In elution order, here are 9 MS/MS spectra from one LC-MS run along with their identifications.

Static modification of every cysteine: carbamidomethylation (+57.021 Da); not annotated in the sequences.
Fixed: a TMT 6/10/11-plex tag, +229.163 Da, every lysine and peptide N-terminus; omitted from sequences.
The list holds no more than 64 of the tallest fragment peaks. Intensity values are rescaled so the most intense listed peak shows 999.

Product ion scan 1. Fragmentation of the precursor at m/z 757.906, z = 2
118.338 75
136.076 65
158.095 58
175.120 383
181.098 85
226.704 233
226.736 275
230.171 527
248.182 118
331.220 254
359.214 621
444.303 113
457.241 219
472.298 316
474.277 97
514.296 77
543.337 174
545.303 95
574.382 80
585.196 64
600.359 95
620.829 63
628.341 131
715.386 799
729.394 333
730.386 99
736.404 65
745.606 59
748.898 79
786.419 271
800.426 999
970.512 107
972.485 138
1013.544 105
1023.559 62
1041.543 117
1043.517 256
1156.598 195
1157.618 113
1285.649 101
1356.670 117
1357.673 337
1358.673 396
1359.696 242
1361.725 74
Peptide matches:
  EIAGDAPSAPTTR (90%)
Peaks accounted for: {"800.426": "y8", "715.386": "b5", "359.214": "b1", "230.171": "intact tag", "175.120": "y1", "729.394": "y7", "472.298": "b2", "786.419": "b6", "1043.517": "y11", "331.220": "a1", "457.241": "y4-NH3", "1156.598": "y12", "543.337": "b3", "972.485": "y10", "1041.543": "b9", "444.303": "a2", "1157.618": "y12 isotope", "970.512": "b8", "1013.544": "a9", "730.386": "y7 isotope", "474.277": "y4", "545.303": "y5", "600.359": "b4", "748.898": "precursor-H2O^2+", "158.095": "y1-NH3"}

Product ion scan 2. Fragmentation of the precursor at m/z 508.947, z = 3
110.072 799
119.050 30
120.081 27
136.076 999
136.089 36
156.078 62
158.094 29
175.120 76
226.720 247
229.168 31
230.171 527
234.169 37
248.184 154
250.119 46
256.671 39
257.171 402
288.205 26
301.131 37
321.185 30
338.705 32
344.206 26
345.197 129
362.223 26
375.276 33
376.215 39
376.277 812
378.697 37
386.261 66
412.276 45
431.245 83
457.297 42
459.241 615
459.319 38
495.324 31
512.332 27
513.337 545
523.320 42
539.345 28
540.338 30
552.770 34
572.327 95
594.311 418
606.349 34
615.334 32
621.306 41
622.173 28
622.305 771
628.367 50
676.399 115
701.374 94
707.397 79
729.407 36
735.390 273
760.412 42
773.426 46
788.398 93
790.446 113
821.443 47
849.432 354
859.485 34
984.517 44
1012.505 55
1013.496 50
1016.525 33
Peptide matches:
  DNYINYHK (90%)
Peaks accounted for: {"136.076": "imm Y", "376.277": "y1", "110.072": "imm H", "622.305": "b3", "459.241": "b2", "513.337": "y2", "230.171": "intact tag", "594.311": "a3", "257.171": "y2^2+", "849.432": "b5", "735.390": "b4", "345.197": "b1", "676.399": "y3", "790.446": "y4", "431.245": "a2", "707.397": "a4", "1012.505": "b6", "1013.496": "b6 isotope", "821.443": "a5", "301.131": "internal YH", "338.705": "y3^2+", "495.324": "y2-H2O"}

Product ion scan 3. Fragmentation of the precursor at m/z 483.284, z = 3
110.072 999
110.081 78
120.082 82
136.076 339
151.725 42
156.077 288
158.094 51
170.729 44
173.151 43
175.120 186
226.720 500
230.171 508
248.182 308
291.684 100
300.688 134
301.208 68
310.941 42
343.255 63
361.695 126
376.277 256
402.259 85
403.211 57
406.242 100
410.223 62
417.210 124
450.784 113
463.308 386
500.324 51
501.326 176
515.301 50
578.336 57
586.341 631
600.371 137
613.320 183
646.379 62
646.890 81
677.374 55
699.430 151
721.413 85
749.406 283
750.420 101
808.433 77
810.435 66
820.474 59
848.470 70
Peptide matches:
  AVADYVHSK (99%)
Peaks accounted for: {"110.072": "imm H", "586.341": "b4", "230.171": "intact tag", "463.308": "y2", "136.076": "imm Y", "749.406": "b5", "376.277": "y1", "699.430": "y4", "600.371": "y3", "300.688": "y3^2+", "750.420": "b5 isotope", "291.684": "y3-H2O^2+", "721.413": "a5", "848.470": "b6", "301.208": "b1", "820.474": "a6"}

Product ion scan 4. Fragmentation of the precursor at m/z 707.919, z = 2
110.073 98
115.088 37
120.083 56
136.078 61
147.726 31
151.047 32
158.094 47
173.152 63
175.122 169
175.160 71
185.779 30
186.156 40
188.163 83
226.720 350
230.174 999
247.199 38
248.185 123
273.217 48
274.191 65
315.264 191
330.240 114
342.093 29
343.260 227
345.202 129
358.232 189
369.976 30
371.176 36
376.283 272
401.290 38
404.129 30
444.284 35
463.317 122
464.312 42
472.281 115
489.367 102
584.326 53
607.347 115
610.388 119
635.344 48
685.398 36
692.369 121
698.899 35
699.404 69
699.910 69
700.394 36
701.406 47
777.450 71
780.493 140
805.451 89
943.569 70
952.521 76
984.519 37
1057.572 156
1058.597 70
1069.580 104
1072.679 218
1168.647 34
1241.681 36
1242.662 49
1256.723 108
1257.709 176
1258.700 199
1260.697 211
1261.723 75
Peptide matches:
  QNYGLFSK (99%)
Peaks accounted for: {"230.174": "intact tag", "376.283": "y1", "358.232": "b1", "780.493": "y5", "463.317": "y2", "692.369": "b4", "610.388": "y3", "607.347": "a3", "472.281": "b2", "330.240": "a1", "805.451": "b5", "952.521": "b6", "777.450": "a5", "943.569": "y6", "699.910": "precursor-NH3^2+ isotope", "699.404": "precursor-NH3^2+", "136.078": "imm Y", "120.083": "imm F", "635.344": "b3", "464.312": "y2 isotope", "698.899": "precursor-H2O^2+", "444.284": "a2"}

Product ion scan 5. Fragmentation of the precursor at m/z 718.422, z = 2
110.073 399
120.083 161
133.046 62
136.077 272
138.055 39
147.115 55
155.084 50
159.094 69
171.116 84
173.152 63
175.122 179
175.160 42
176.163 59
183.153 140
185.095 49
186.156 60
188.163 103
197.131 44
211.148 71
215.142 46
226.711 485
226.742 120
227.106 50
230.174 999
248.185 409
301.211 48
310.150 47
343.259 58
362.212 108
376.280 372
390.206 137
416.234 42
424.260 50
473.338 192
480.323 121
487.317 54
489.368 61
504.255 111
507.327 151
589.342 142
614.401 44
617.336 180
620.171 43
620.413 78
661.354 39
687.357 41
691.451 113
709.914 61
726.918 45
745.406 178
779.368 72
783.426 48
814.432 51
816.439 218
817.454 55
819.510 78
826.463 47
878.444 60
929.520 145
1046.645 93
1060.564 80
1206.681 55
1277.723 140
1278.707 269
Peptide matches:
  CGGIQALMK (99%)
Peaks accounted for: {"230.174": "intact tag", "376.280": "y1", "816.439": "b6", "617.336": "b4", "745.406": "b5", "507.327": "y2", "929.520": "b7", "589.342": "a4", "390.206": "b1", "691.451": "y4", "504.255": "b3", "362.212": "a1", "1046.645": "y8", "1060.564": "b8", "819.510": "y5", "620.413": "y3", "133.046": "imm C(cam)", "709.914": "precursor-NH3^2+", "817.454": "b6 isotope"}

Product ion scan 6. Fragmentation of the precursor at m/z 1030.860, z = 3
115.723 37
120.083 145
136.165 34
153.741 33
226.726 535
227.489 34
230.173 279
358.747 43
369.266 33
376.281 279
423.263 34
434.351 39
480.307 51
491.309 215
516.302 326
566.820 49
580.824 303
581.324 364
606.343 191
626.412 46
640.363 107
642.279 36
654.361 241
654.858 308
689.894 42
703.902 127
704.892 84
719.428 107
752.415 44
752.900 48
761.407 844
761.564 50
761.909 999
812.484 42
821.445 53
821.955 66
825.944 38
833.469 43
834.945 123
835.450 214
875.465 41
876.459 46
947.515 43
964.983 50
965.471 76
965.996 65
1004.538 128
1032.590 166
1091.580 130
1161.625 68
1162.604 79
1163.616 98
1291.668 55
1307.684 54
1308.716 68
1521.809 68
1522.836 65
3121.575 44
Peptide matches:
  KEEADEFVDFMEASGNNLDDK (99%)
Peaks accounted for: {"761.909": "b9^2+ isotope", "761.407": "b9^2+", "581.324": "b6^2+ isotope", "516.302": "b5^2+", "654.858": "b7^2+ isotope", "580.824": "b6^2+", "230.173": "intact tag", "376.281": "y1", "654.361": "b7^2+", "491.309": "y2", "835.450": "b10^2+ isotope", "606.343": "y3", "120.083": "imm F", "1091.580": "y8", "1004.538": "y7", "703.902": "b8^2+", "834.945": "b10^2+", "719.428": "y4", "1163.616": "y9 isotope", "1162.604": "y9", "965.471": "b12^2+ isotope", "1521.809": "b9", "1522.836": "b9 isotope", "1291.668": "y10", "1307.684": "b7", "964.983": "b12^2+", "752.900": "b9-NH3^2+", "752.415": "b9-H2O^2+", "358.747": "b2^2+", "947.515": "y6", "833.469": "y5", "825.944": "b10-H2O^2+", "423.263": "b3^2+"}

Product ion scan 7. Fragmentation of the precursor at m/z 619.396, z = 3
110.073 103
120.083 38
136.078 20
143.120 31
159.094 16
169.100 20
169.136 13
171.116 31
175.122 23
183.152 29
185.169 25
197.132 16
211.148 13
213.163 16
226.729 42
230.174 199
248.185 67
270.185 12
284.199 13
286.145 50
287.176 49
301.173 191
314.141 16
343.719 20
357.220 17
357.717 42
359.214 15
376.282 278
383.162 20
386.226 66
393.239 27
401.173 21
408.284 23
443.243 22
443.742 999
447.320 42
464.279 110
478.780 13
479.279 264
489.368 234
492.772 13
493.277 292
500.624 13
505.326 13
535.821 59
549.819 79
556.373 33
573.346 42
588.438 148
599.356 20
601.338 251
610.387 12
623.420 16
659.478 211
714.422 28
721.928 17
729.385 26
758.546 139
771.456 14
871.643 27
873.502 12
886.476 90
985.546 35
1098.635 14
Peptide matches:
  YAHIGDVIVAVIK (99%)
Peaks accounted for: {"443.742": "b6^2+", "493.277": "b7^2+", "376.282": "y1", "601.338": "b3", "489.368": "y2", "659.478": "y4", "230.174": "intact tag", "301.173": "b3^2+", "588.438": "y3", "758.546": "y5", "464.279": "b2", "110.073": "imm H", "886.476": "b6", "549.819": "b8^2+", "386.226": "b5^2+", "286.145": "internal IGD", "573.346": "a3", "357.717": "b4^2+", "985.546": "b7", "171.116": "internal IG", "143.120": "internal IG-CO", "714.422": "b4", "393.239": "b1", "185.169": "internal VI-CO", "136.078": "imm Y", "599.356": "b9^2+", "213.163": "internal VI", "1098.635": "b8", "284.199": "internal IVA", "270.185": "internal VAV"}

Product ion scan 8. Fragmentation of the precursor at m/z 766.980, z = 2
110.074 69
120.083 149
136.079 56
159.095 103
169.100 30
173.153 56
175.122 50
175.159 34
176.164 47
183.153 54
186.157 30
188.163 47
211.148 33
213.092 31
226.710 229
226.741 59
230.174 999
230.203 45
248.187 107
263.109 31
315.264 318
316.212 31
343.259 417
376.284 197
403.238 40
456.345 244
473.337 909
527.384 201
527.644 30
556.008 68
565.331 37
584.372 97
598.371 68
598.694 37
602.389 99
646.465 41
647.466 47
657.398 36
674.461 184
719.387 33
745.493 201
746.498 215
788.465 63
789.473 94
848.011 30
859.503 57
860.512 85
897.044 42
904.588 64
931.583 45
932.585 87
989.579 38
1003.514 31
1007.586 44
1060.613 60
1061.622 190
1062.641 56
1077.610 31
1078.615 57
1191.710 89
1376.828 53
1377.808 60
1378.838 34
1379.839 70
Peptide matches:
  IIAFAWEPK (99%)
Peaks accounted for: {"230.174": "intact tag", "473.337": "y2", "343.259": "b1", "315.264": "a1", "456.345": "b2", "527.384": "b3", "745.493": "b5", "376.284": "y1", "674.461": "b4", "120.083": "imm F", "159.095": "imm W", "602.389": "y3", "584.372": "y3-H2O", "788.465": "y4", "1060.613": "b7", "859.503": "y5", "931.583": "b6", "646.465": "a4", "403.238": "internal IAFA", "1077.610": "y7"}

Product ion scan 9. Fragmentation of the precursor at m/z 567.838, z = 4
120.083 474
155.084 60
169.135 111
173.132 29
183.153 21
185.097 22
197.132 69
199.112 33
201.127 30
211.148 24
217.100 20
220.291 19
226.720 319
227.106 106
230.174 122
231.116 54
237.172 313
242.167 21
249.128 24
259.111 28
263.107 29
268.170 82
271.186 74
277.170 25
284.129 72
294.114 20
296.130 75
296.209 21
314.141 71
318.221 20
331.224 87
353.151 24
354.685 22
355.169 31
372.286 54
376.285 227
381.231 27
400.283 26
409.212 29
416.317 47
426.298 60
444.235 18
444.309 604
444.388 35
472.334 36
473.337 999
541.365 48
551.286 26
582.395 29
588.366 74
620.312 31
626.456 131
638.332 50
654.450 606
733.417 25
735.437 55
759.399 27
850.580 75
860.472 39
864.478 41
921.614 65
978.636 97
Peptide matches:
  TIPIPVAGPESIEFDPK (99%)
Peaks accounted for: {"473.337": "y2", "654.450": "b4", "444.309": "b2", "120.083": "imm F", "237.172": "y2^2+", "376.285": "y1", "626.456": "a4", "230.174": "intact tag", "169.135": "internal PV-CO", "227.106": "internal PE", "978.636": "b8", "331.224": "b1", "268.170": "internal PVA", "850.580": "b6", "296.130": "internal PES-H2O", "588.366": "y3", "284.129": "internal GPE", "314.141": "internal PES", "197.132": "internal PV", "921.614": "b7", "426.298": "b2-H2O", "155.084": "internal GP", "735.437": "y4", "541.365": "b3", "416.317": "a2", "864.478": "y5", "199.112": "internal PE-CO", "355.169": "internal AGPE", "201.127": "internal SI", "173.132": "internal SI-CO", "263.107": "internal FD", "551.286": "internal PVAGPE", "211.148": "internal IP", "183.153": "internal IP-CO"}

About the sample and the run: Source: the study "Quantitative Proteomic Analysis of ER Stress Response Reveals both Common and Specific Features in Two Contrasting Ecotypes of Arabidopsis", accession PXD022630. The sample under study is from Arabidopsis thaliana. Recorded for this sample: material: whole seedlings. Digested with trypsin. Setup: Q Exactive, HCD.